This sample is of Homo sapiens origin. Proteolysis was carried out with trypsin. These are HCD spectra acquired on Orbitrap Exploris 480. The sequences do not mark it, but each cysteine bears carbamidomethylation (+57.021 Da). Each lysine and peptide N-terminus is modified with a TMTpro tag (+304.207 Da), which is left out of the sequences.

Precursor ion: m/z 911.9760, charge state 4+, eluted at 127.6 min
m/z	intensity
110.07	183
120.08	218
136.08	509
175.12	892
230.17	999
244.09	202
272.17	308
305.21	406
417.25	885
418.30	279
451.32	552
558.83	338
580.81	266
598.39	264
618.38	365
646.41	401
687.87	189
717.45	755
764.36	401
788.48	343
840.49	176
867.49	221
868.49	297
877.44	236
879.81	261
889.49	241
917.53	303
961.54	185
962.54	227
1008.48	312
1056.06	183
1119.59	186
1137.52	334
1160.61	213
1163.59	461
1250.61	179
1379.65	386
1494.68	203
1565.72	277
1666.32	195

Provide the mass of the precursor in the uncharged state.
The m/z less the proton mass (1.00728), all multiplied by 4, is 3643.875 Da.

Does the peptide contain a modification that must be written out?
Negative.

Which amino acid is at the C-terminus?
Arginine (R).

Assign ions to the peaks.
175.12 is y1 +R; 417.25 is y3 +LE; 764.36 is y6 +MTD; 877.44 is y7 +I; 1008.48 is y8 +M; 1137.52 is y9 +E; 1250.61 is y10 +I; 1379.65 is y11 +E; 1494.68 is y12 +D; 1565.72 is y13 +A; 558.83 is b4^2; 687.87 is b6^2 +EE; 879.81 is b15^3; 136.08 is immonium Y; 305.21 is whole tag

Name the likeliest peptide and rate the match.
  TKYDEETTAKADEIEMIMTDLER - firm, 99%